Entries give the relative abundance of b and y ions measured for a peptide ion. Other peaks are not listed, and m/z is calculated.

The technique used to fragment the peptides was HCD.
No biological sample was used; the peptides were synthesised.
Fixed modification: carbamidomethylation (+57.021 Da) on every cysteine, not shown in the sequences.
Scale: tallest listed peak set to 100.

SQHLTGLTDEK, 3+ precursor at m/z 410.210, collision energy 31
ion 147.113: 29 y1
ion 216.098: 5 b2
ion 246.619: 7 y4 2+
ion 276.155: 76 y2
ion 284.148: 2 b5 2+
ion 303.161: 2 y5 2+
ion 312.659: 3 b6 2+
ion 353.157: 53 b3
ion 391.182: 34 y3
ion 466.241: 15 b4
ion 492.230: 100 y4
ion 507.267: 3 y9 2+
ion 567.289: 5 b5
ion 605.314: 11 y5
ion 624.310: 40 b6
ion 662.336: 36 y6
ion 737.394: 4 b7
ion 763.383: 10 y7
ion 876.467: 5 y8

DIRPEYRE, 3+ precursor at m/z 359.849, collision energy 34
ion 148.060: 15 y1
ion 193.113: 3 b3 2+
ion 304.162: 8 y2
ion 347.164: 15 y5 2+
ion 385.219: 6 b3
ion 425.214: 100 y6 2+
ion 467.225: 37 y3
ion 481.756: 19 y7 2+
ion 596.267: 15 y4
ion 693.320: 23 y5

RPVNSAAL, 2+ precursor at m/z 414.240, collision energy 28
ion 132.102: 65 y1
ion 203.139: 39 y2
ion 254.161: 3 b2
ion 277.656: 11 b5 2+
ion 313.174: 8 b6 2+
ion 348.693: 5 b7 2+
ion 353.230: 3 b3
ion 467.272: 5 b4
ion 554.305: 40 b5
ion 625.342: 92 b6
ion 696.379: 100 b7

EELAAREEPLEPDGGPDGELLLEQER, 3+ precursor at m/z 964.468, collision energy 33
ion 175.119: 48 y1
ion 259.092: 13 b2
ion 304.162: 15 y2
ion 372.177: 9 b3
ion 432.220: 40 y3
ion 450.761: 19 y7 2+
ion 561.263: 48 y4
ion 649.833: 12 y11 2+
ion 674.347: 68 y5
ion 787.431: 58 y6
ion 799.394: 14 b7
ion 812.894: 64 y15 2+
ion 900.515: 70 y7
ion 928.437: 63 b8
ion 1029.557: 16 y8
ion 1086.579: 65 y9
ion 1138.574: 24 b10
ion 1201.606: 15 y10
ion 1267.616: 100 b11
ion 1298.659: 32 y11
ion 1355.680: 18 y12
ion 1412.702: 31 y13
ion 1624.781: 17 y15